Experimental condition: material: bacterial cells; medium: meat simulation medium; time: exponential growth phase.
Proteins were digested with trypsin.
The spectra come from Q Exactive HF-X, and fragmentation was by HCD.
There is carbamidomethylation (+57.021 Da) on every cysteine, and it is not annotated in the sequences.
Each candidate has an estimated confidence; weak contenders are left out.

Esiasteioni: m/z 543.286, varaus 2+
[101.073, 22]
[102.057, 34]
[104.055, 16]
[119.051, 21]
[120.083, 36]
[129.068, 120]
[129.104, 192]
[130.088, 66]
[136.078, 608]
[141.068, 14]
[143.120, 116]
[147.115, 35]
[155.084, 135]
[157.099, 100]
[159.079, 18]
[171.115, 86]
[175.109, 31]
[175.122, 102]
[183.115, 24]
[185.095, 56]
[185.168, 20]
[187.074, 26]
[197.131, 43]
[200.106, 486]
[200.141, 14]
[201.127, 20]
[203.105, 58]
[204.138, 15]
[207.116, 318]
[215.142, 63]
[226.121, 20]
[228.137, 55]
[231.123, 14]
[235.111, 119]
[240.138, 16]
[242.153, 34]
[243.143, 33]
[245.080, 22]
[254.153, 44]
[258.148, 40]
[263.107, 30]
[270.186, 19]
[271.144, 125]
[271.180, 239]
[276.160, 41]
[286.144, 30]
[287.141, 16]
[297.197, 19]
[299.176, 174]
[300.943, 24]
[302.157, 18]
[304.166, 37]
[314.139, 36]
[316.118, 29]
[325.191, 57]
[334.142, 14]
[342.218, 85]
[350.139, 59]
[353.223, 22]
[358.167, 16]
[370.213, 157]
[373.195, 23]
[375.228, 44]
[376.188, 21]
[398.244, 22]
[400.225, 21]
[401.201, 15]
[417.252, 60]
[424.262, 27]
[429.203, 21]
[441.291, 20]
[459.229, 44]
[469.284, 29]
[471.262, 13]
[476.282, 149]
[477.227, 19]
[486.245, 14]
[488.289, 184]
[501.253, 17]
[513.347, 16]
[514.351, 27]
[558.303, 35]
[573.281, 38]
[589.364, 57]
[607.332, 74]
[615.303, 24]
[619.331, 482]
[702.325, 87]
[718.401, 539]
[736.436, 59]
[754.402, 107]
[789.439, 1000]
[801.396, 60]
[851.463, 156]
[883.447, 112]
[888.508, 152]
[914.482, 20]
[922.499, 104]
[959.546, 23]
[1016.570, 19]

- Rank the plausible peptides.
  {"YADFITVEK": "almost certain"}

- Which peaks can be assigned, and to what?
  147.115 = y1; 276.160 = y2; 375.228 = y3; 476.282 = y4; 589.364 = y5; 736.436 = y6; 851.463 = y7; 922.499 = y8; 235.111 = b2; 350.139 = b3; 129.104 = y1-H2O; 130.088 = y1-NH3; 258.148 = y2-H2O; 207.116 = a2; 334.142 = int ADF; 102.057 = immonium E; 120.083 = immonium F; 136.078 = immonium Y

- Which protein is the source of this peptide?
  Putative N-terminal domain scaffold protein Nfu/NifU (BTBSAS_140016, A0A1D2LA25, Brochothrix thermosphacta), residues 58 to 66.

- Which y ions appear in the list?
  y1, y2, y3, y4, y5, y6, y7 and y8.

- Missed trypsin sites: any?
  None were missed.

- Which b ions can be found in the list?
  b2 and b3.